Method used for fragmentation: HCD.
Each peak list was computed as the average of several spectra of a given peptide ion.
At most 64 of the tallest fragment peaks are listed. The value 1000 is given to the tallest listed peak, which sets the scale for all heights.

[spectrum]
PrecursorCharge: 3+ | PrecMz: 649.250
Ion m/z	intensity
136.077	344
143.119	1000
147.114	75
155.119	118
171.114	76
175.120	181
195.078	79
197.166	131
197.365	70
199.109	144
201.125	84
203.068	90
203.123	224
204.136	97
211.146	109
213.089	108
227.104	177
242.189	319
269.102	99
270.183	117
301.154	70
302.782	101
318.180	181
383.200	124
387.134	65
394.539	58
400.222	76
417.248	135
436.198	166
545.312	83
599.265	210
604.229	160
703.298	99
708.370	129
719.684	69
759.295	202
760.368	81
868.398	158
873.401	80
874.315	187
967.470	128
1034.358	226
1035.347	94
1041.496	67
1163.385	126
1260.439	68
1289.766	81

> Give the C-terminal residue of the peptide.
Arginine, i.e. R.

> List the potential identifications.
1. SDTGPLDPEC[+57.0215]DC[+57.0215]YTC[+57.0215]R	very high, 99%

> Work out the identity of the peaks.
immonium Y 136.077
y1+ 175.120
b2+ 203.068
int. GPLD 383.200
int. PEC[+57.0215] 387.134
y3+ 436.198
y4+ 599.265
y5+ 759.295
y6+ 874.315
y7+ 1034.358
y7+ isotope 1035.347
y8+ 1163.385
y9+ 1260.439

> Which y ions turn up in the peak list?
y1, y3, y4, y5, y6, y7, y8 and y9.

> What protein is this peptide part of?
Queuine tRNA-ribosyltransferase (tgt, P0A847), residues 293 to 308.

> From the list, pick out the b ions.
b2.

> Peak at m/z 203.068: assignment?
What appears at m/z 203.068 is b2+, namely the first 2 residues (SD), charge 1+.